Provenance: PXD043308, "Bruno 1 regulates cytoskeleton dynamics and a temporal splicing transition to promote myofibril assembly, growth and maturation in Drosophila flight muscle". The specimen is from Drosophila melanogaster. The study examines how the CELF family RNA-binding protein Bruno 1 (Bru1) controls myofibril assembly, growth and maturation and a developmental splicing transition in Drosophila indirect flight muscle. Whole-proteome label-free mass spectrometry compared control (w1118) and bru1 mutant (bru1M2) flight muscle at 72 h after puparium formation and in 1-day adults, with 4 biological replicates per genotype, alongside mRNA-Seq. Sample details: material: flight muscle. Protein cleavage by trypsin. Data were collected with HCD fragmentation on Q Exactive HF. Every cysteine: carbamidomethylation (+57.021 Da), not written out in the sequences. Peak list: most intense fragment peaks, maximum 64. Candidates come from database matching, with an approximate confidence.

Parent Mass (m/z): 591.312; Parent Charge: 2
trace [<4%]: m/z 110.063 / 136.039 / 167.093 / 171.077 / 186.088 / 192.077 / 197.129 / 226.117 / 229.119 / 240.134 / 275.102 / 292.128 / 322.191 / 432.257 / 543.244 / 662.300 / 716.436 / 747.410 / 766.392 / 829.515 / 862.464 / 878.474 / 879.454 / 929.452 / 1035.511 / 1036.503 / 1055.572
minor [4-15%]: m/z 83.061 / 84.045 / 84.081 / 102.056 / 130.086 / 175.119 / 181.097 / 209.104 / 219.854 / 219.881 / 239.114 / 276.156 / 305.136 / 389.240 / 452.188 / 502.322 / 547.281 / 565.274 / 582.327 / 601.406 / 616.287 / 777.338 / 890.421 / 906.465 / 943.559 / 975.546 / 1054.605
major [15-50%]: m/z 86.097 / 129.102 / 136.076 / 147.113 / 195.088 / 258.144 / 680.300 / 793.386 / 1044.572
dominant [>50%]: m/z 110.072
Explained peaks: y1 +K at 147.113; y2 +E at 276.156; y3 +L at 389.240; y4 +L at 502.322; b2 +HG at 195.088; b4 +QE at 452.188; b5 +I at 565.274; b6 +D at 680.300; b7 +L at 793.386; b8 +L at 906.465; b9 +E at 1035.511; y1-H2O at 129.102; y1-NH3 at 130.086; y2-H2O at 258.144; b3-H2O at 305.136; a2 at 167.093; a8 at 878.474; internal GQ at 186.088; internal ID at 229.119; immonium E-H2O at 84.045; immonium K-NH3 at 84.081; immonium L/I at 86.097; immonium E at 102.056; immonium H at 110.072
Interpretation: HGQEIDLLEK (almost certain)
Mods: none
Elemental formula: C51H84N14O18
Calculated monoisotopic mass: 1180.6088 Da
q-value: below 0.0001
Precursor neutral mass: 1180.609 Da
Order not fixed by the main ion series: H1-G2, Q3-E4
Likely interfering peptide: YQLDDDASVR [z=2] - y1 at 175.119; b2 at 292.128; y4 at 432.257; y5 at 547.281; y7 at 777.338; y8 at 890.421